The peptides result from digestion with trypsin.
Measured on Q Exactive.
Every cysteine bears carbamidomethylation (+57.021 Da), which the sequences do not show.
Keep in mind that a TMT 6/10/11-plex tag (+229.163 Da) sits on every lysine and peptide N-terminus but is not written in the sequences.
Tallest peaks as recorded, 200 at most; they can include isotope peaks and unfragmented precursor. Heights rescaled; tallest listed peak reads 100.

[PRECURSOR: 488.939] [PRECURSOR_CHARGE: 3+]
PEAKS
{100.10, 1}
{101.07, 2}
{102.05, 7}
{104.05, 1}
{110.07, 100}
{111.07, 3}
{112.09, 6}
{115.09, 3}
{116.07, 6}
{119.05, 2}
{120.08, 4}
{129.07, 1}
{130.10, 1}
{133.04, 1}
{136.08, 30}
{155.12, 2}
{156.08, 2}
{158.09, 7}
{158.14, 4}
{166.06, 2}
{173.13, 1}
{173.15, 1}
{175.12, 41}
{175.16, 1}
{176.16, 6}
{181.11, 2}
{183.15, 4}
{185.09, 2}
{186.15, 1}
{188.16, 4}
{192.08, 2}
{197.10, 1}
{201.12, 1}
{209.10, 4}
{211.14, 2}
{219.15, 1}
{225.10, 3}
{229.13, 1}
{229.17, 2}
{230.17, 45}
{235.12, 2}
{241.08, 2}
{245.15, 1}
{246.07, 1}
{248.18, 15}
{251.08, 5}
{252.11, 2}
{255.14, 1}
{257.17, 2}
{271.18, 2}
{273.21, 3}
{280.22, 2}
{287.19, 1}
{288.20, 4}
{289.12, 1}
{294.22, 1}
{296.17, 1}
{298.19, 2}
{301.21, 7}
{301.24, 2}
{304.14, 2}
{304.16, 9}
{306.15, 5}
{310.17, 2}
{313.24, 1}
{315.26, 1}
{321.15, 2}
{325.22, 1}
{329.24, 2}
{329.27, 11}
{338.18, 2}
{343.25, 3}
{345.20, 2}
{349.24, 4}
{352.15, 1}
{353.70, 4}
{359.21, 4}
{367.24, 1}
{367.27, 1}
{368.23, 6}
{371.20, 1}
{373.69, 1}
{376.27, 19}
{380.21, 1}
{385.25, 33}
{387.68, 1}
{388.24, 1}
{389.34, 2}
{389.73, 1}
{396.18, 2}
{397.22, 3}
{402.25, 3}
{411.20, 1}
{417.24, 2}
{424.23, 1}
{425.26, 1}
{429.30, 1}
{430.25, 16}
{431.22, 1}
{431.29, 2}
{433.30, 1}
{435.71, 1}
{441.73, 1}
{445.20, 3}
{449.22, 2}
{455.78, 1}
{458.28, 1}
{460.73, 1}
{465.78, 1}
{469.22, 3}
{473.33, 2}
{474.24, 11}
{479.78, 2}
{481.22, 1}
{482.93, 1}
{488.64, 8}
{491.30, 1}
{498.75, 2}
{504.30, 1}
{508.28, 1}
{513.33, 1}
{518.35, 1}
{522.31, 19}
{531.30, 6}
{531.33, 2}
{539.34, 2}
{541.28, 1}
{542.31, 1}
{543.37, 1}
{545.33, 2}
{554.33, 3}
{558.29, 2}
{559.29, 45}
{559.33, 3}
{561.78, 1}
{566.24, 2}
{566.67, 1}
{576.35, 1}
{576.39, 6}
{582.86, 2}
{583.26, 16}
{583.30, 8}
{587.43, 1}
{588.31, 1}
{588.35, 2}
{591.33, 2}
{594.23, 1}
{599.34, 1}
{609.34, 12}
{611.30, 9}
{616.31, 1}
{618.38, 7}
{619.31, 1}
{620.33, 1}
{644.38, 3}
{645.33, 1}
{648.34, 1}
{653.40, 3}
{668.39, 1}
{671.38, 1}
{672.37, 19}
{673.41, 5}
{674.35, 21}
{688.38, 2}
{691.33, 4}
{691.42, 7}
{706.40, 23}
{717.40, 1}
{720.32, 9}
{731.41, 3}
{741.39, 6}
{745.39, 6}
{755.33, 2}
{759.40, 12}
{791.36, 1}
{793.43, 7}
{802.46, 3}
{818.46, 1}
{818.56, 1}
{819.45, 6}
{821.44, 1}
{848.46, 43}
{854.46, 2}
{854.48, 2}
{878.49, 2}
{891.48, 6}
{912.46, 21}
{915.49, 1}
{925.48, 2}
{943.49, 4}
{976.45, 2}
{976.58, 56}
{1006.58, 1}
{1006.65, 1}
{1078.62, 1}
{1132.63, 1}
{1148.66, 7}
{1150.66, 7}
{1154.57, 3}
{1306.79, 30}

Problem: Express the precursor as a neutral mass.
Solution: That works out to 1463.795 Da: (m/z − 1.00728) × 3.

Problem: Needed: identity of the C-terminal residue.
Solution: Arginine, i.e. R.

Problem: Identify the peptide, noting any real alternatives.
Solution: AEELSPSHPIR
How sure: 99%

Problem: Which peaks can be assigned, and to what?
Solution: [(110.07, "immonium H"), (559.29, "b3"), (230.17, "tag ion"), (175.12, "y1"), (385.25, "y3"), (706.40, "y6"), (672.37, "b4"), (522.31, "y4"), (430.25, "b2"), (759.40, "b5"), (609.34, "y5"), (102.05, "immonium E"), (301.21, "b1"), (158.09, "y1-NH3"), (793.43, "y7"), (112.09, "immonium R-NH3"), (368.23, "y3-NH3"), (531.30, "a3"), (741.39, "b5-H2O"), (288.20, "y2"), (183.15, "internal-PI-CO"), (353.70, "y6²⁺"), (943.49, "b7"), (731.41, "a5"), (644.38, "a4"), (273.21, "a1"), (397.22, "y7²⁺"), (111.07, "immonium H 13C"), (225.10, "internal-SH"), (402.25, "a2"), (235.12, "internal-HP"), (688.38, "y6-H2O"), (925.48, "b7-H2O"), (185.09, "internal-SP"), (271.18, "y2-NH3"), (211.14, "internal-PI"), (591.33, "y5-H2O"), (915.49, "a7"), (173.13, "internal-LS-CO"), (367.24, "y3-H2O"), (504.30, "y4-H2O"), (541.28, "b3-H2O"), (201.12, "internal-LS"), (482.93, "precursor-H2O³⁺"), (296.17, "y5-H2O²⁺"), (197.10, "internal-SH-CO")]

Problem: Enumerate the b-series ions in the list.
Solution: b1, b2, b3, b4, b5 and b7.

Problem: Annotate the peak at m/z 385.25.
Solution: The identity of the m/z 385.25 peak is y3: the last 3 residues (PIR), charge 1+.

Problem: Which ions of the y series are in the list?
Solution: y1, y2, y3, y4, y5, y6 and y7.